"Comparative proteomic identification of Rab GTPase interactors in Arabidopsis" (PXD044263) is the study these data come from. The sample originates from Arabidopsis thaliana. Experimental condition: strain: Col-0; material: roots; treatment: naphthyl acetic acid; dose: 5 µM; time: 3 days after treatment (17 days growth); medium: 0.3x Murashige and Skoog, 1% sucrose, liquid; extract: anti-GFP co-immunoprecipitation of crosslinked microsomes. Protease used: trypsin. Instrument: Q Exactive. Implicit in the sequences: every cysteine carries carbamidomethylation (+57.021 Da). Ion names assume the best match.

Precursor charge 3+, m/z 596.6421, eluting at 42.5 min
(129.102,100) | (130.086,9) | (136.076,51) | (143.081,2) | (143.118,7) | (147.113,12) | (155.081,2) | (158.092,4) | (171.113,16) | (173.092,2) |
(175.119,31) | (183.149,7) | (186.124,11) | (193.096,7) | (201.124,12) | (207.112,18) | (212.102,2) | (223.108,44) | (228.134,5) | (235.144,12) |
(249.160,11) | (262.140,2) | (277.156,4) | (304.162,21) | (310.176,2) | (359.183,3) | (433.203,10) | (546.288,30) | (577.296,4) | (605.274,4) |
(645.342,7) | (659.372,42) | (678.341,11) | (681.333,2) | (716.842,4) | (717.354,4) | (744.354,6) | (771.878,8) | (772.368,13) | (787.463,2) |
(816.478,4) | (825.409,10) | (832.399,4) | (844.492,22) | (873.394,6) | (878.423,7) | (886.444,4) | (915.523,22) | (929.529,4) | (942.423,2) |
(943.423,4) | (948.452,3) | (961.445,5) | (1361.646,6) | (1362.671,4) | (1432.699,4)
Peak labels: y1 at 175.12, y2 at 304.16, y3 at 433.20, y4 at 546.29, y5 at 659.37, y6 at 787.46, y7 at 844.49, y8 at 915.52, y12 at 1361.65, y12^2 at 681.33, y13 at 1432.70, y13^2 at 716.84, b7 at 744.35, b8 at 873.39, y1-NH3 at 158.09, y14-H2O^2 at 771.88, y14-NH3^2 at 772.37
Top hit: KVQASDDEAGKLLEER
Chance of being right: 99%
Chemical formula: C74H126N22O29
Calculated mass: 1786.9061 Da
Mass error: -0.9 ppm
Bond coverage: 11 of 15
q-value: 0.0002
Precursor neutral mass: 1786.904 Da
Order not shown by the fragments: K1-Q3, S5-D7